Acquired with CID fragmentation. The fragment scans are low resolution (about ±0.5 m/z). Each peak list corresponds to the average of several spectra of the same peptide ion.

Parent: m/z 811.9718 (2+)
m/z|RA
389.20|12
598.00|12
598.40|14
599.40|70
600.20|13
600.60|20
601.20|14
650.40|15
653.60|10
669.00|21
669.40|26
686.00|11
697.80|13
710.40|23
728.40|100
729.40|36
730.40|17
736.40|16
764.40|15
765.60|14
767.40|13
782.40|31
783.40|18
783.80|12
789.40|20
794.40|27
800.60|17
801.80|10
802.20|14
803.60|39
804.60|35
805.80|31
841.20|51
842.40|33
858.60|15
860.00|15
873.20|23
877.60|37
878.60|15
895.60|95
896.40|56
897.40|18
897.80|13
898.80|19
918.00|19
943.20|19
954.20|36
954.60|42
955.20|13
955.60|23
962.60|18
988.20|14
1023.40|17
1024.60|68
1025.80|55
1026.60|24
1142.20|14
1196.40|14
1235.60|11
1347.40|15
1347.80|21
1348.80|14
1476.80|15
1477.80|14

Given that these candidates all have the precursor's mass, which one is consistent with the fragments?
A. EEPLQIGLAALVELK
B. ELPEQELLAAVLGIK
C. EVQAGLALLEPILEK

Option C. Ion matches (b and y): 6 for A, 5 for B and 13 for C.

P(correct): 0.99
Fragment matches:
389.20 → y3
599.40 → y5
728.40 → y6
954.60 → y8
669.40 → b7
782.40 → b8
895.60 → b9
1024.60 → b10
1347.80 → b13
1476.80 → b14
710.40 → y6-H2O
764.40 → b8-H2O
877.60 → b9-H2O
598.40 → b6 or y11++
729.40 → y6 iso1
783.40 → b8 iso1
878.60 → b9-H2O iso1
896.40 → b9 iso1
1348.80 → b13 iso1
1477.80 → b14 iso1